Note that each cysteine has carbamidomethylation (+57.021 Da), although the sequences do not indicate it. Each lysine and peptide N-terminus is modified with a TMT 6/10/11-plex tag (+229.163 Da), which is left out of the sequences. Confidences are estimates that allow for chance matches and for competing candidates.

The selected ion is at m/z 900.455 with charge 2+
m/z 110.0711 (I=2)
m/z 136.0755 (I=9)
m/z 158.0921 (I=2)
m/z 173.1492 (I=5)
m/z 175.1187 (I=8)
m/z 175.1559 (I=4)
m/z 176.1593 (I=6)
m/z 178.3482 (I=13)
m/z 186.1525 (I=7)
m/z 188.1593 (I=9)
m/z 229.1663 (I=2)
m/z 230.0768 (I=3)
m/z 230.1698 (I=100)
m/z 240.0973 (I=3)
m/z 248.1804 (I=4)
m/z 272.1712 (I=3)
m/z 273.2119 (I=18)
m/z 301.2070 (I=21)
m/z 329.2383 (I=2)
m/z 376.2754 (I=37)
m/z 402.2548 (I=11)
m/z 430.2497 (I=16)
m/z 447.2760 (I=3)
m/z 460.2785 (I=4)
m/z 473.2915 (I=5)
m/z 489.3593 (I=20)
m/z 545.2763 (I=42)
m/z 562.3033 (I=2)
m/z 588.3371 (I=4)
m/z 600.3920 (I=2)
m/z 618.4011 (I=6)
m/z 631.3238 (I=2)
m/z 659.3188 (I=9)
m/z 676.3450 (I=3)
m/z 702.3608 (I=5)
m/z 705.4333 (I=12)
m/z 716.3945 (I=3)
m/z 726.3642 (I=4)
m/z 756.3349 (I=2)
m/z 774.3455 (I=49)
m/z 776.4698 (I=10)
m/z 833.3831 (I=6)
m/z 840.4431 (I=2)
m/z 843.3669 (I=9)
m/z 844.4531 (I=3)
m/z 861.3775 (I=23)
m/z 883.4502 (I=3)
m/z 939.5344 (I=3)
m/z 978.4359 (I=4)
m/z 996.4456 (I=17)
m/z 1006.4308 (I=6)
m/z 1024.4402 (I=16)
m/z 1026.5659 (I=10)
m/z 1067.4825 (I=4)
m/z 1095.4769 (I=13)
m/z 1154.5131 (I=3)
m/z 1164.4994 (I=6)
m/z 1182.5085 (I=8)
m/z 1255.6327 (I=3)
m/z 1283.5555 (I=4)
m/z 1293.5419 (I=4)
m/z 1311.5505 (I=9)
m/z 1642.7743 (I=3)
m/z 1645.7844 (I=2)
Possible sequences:
1. AEDNDSYASEIK [0.99]
Elemental formula: C71[13C]8H124N16[15N]2O29 | Matched intensity: 81% | Backbone bonds with an ion: 11 of 11 | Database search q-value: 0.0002 | Residues the ladder does not order: none
Peak labels:
m/z 110.0711 (I=2) = unassigned
m/z 136.0755 (I=9) = immonium Y
m/z 158.0921 (I=2) = unassigned
m/z 173.1492 (I=5) = unassigned
m/z 175.1187 (I=8) = unassigned
m/z 175.1559 (I=4) = unassigned
m/z 176.1593 (I=6) = unassigned
m/z 178.3482 (I=13) = unassigned
m/z 186.1525 (I=7) = unassigned
m/z 188.1593 (I=9) = unassigned
m/z 229.1663 (I=2) = unassigned
m/z 230.0768 (I=3) = internal DN
m/z 230.1698 (I=100) = cleaved tag
m/z 240.0973 (I=3) = unassigned
m/z 248.1804 (I=4) = unassigned
m/z 272.1712 (I=3) = unassigned
m/z 273.2119 (I=18) = a1
m/z 301.2070 (I=21) = b1
m/z 329.2383 (I=2) = unassigned
m/z 376.2754 (I=37) = y1
m/z 402.2548 (I=11) = a2
m/z 430.2497 (I=16) = b2
m/z 447.2760 (I=3) = unassigned
m/z 460.2785 (I=4) = unassigned
m/z 473.2915 (I=5) = unassigned
m/z 489.3593 (I=20) = y2
m/z 545.2763 (I=42) = b3
m/z 562.3033 (I=2) = unassigned
m/z 588.3371 (I=4) = unassigned
m/z 600.3920 (I=2) = y3-H2O
m/z 618.4011 (I=6) = y3
m/z 631.3238 (I=2) = a4
m/z 659.3188 (I=9) = b4
m/z 676.3450 (I=3) = unassigned
m/z 702.3608 (I=5) = unassigned
m/z 705.4333 (I=12) = y4
m/z 716.3945 (I=3) = unassigned
m/z 726.3642 (I=4) = unassigned
m/z 756.3349 (I=2) = b5-H2O
m/z 774.3455 (I=49) = b5
m/z 776.4698 (I=10) = y5
m/z 833.3831 (I=6) = a6
m/z 840.4431 (I=2) = unassigned
m/z 843.3669 (I=9) = b6-H2O
m/z 844.4531 (I=3) = unassigned
m/z 861.3775 (I=23) = b6
m/z 883.4502 (I=3) = unassigned
m/z 939.5344 (I=3) = y6
m/z 978.4359 (I=4) = unassigned
m/z 996.4456 (I=17) = a7
m/z 1006.4308 (I=6) = b7-H2O
m/z 1024.4402 (I=16) = b7
m/z 1026.5659 (I=10) = y7
m/z 1067.4825 (I=4) = a8
m/z 1095.4769 (I=13) = b8
m/z 1154.5131 (I=3) = a9
m/z 1164.4994 (I=6) = b9-H2O
m/z 1182.5085 (I=8) = b9
m/z 1255.6327 (I=3) = y9
m/z 1283.5555 (I=4) = a10
m/z 1293.5419 (I=4) = b10-H2O
m/z 1311.5505 (I=9) = b10
m/z 1642.7743 (I=3) = unassigned
m/z 1645.7844 (I=2) = unassigned

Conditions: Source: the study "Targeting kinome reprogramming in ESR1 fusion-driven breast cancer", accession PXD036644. Species listed for the study: Homo sapiens and Mus musculus. Experimental condition: material: patient-derived xenograft tumor; clinical group: ER-positive breast cancer; fraction: 05. The peptides result from digestion with trypsin. Instrument: LTQ Orbitrap; fragmentation: HCD.